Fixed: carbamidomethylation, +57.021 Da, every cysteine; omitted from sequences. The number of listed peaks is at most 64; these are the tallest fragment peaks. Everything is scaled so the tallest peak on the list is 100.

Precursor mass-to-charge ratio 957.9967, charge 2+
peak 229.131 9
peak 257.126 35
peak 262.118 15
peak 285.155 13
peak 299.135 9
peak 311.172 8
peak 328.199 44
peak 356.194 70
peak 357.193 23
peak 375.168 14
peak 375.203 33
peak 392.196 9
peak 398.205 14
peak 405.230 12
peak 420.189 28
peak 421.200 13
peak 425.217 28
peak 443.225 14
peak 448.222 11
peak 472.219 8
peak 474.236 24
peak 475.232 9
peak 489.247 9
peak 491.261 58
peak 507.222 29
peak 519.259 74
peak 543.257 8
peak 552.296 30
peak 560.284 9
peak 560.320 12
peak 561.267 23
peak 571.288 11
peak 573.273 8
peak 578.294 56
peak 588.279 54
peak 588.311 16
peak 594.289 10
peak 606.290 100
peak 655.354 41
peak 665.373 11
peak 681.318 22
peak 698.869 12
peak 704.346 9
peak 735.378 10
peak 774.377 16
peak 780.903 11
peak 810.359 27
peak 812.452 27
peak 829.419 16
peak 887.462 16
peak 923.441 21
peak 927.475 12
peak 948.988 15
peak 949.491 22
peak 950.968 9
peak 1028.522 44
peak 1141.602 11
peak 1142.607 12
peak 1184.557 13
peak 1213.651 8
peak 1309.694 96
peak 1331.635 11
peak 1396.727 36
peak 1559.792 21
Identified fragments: y3 (405.230), y4 (552.296), y5 (665.373), y6 (812.452), y7 (927.475), y8 (1028.522), y9 (1141.602), y11 (1309.694), y11++ (655.354), y12 (1396.727), y12++ (698.869), y13 (1559.792), b4 (257.126), b5 (356.194), b6 (519.259), b7 (606.290), b9 (774.377), b10 (887.462), b7-H2O (588.279), a4 (229.131), a5 (328.199), a6 (491.261), a7 (578.294), prec-H2O++ (948.988), prec-NH3++ (949.491), internal-GGAV (285.155), y9 isotope (1142.607)
Top candidate: AGGAVYSPALTDFIFMVR
Conf.: 0.99
PTMs: none | Elemental formula: C89H135N21O24S | Theoretical neutral mass: 1913.9710 Da | Bonds covered: 11 of 17 | Observed mass: 1913.979 Da | Order not shown by the fragments: A1-A4, P8-A9, M16-R18

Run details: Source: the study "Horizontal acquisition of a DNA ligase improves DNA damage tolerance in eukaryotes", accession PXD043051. The sample derives from Adineta vaga. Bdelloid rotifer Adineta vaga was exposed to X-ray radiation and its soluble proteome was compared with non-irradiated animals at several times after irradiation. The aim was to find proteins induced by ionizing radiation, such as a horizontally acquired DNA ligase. Sample conditions: material: whole animal soluble protein extract. Proteins were cut into peptides with trypsin. Spectra from timsTOF Pro.